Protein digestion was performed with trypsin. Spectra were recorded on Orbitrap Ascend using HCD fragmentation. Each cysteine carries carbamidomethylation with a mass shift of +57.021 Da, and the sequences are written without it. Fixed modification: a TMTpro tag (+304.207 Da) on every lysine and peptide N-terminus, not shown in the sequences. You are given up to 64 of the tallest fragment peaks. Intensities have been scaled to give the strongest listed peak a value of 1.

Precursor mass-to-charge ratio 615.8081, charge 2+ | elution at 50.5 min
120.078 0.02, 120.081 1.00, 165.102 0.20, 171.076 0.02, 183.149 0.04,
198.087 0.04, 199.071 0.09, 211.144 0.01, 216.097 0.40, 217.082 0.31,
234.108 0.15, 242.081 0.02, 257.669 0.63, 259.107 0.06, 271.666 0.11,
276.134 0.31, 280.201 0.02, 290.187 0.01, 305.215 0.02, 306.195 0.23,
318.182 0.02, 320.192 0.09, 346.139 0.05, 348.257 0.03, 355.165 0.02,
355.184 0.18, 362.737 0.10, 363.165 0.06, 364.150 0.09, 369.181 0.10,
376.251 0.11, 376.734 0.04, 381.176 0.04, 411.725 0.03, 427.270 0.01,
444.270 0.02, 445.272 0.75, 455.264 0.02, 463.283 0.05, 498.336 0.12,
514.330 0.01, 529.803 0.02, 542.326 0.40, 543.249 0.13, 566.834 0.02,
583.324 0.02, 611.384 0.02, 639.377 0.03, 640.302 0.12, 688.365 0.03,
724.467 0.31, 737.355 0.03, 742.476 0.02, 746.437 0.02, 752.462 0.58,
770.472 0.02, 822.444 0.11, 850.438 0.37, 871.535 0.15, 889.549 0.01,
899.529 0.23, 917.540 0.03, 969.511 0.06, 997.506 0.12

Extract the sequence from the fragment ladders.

The 2+ precursor ion, m/z 615.8081, has neutral mass 1229.602 Da.

y ladder (C-terminus first), start = water + proton (19.018):
y2 234.108: +215.090 = a gap that may be N + T, or Q + S (this step gives no order)
y3 381.176: +147.068 = F
y? 688.365: +307.189 = an unassigned stretch
Last y -> MH+ (whole peptide): 542.24 = an unassigned stretch

b ions, from the N-terminus, starting at a proton (1.007):
b1 376.251: +375.244 = A with the terminal +304.21
b2 543.249: +166.998 = S(+79.97)
b3 640.302: +97.053 = P
b4 737.355: +97.053 = P
b5 850.438: +113.083 = L/I
b6 997.506: +147.068 = F
MH+ - H2O - last b ion: 215.09 = a gap that may be N + T, or Q + S (this step gives no order)

What the steps support is AS(+79.97)PPLF<215.090>; they leave the rest open. Mass does not tell L from I, so L stands for either.

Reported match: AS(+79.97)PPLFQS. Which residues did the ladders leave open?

215.090 Da is QS, whose residues add up to 215.091.
Its calculated mass is 1229.602 Da, and the precursor gives 1229.602.

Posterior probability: 0.99
Fragment assignments: {"imm F": 120.08, "PL-CO internal": 183.15, "PL internal": 211.14, "y_2-H2O+": 216.10, "y_2-NH3+": 217.08, "y_2+": 234.11, "FQ internal": 276.13, "tag ion": 305.22, "a_1+": 348.26, "y_3-H2O+": 363.17, "y_3-NH3+": 364.15, "b_1+": 376.25, "y_3+": 381.18, "b_2-H3PO4+": 445.27, "PPLF internal": 455.26, "b_3-H3PO4+": 542.33, "b_2+": 543.25, "PPLFQ internal": 583.32, "b_4-H3PO4+": 639.38, "b_3+": 640.30, "y_6+": 688.37, "b_4+": 737.36, "b_5-H3PO4+": 752.46, "a_5+": 822.44, "b_5+": 850.44, "b_6-H3PO4+": 899.53, "a_6+": 969.51, "b_6+": 997.51}